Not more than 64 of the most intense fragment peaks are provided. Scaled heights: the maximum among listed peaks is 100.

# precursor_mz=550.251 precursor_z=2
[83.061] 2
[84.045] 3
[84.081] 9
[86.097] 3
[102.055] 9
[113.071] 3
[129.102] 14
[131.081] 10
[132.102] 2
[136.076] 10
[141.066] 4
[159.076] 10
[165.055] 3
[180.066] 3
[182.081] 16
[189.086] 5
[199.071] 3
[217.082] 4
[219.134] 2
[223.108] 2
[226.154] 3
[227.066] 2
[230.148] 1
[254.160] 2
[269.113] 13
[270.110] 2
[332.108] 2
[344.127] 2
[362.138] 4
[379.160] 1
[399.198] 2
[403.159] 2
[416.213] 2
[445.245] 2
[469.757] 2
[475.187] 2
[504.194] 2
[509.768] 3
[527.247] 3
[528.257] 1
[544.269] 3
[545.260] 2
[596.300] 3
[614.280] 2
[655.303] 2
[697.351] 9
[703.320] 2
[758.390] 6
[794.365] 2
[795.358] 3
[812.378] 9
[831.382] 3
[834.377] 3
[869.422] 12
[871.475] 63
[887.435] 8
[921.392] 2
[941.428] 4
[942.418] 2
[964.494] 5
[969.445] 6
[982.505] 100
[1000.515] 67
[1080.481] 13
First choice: ASEDTKAQSY
Probability: 99%
Modified residues: none; Formula: C45H70N12O20; Calculated mass: 1098.4829 Da; Explained intensity: 26%; From protein: Centrosomal protein of 68 kDa (CEP68, Q76N32); Position in protein: 12-21; Taxon: Homo sapiens; Order taken from the database: A1-S2, K6-A7
Fragment assignments:
mz,ion
182.081,y(1)
269.113,y(2)
596.300,y(5)
697.351,y(6)
812.378,y(7)
941.428,y(8)
159.076,b(2)
504.194,b(5)
703.320,b(7)
831.382,b(8)
379.160,y(3)-H2O
794.365,y(7)-H2O
795.358,y(7)-NH3
141.066,b(2)-H2O
270.110,b(3)-H2O
614.280,b(6)-H2O
131.081,a(2)
332.108,internal SED
416.213,internal DTKA
84.045,imm. E-H2O
84.081,imm. K-NH3
102.055,imm. E
136.076,imm. Y

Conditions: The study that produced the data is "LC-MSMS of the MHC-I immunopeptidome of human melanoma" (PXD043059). Sample species: Homo sapiens. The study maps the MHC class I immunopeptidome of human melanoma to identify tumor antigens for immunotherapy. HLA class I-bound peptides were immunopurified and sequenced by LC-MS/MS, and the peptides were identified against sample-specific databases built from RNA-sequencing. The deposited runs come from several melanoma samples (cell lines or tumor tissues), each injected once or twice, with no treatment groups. Conditions of this sample: extract: MHC class I immunoprecipitated peptides. No protease digestion was performed before the peptides were measured. Source instrument: orbitrap.